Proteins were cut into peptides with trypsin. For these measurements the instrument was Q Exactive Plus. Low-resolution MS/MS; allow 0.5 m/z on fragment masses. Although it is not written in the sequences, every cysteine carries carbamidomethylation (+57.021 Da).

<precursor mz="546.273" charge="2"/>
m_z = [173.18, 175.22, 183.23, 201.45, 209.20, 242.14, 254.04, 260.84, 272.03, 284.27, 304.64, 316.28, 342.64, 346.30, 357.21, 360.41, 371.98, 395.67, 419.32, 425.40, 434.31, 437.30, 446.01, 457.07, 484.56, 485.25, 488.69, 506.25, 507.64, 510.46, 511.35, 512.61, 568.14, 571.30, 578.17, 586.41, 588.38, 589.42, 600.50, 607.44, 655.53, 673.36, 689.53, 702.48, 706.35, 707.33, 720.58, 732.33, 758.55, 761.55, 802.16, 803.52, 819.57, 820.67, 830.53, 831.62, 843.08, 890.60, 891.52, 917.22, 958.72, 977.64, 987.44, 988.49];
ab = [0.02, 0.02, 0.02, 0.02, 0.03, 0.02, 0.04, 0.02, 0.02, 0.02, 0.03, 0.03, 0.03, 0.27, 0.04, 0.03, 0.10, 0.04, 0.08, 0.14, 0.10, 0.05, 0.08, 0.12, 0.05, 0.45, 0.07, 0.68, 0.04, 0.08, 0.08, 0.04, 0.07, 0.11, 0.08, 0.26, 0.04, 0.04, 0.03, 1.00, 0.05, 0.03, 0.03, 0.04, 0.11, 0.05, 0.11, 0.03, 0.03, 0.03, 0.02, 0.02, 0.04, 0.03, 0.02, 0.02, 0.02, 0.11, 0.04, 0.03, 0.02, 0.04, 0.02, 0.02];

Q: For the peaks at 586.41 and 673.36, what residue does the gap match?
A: Subtraction gives 86.95, which matches the residue mass of serine (S) (87.03).

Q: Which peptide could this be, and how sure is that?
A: [Gln->pyro-Glu]-QIFLTSEDR (confidence 0.99)

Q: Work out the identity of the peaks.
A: y1 = 175.22; y3 = 419.32; y4 = 506.25; y5 = 607.44; y6 = 720.58; y7(2+) = 434.31; b3 = 371.98; b4 = 485.25; b5 = 586.41; b6 = 673.36; y5-H2O = 589.42; y6-H2O = 702.48; y7-H2O(2+) = 425.40; b6-H2O = 655.53

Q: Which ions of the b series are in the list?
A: b3, b4, b5 and b6.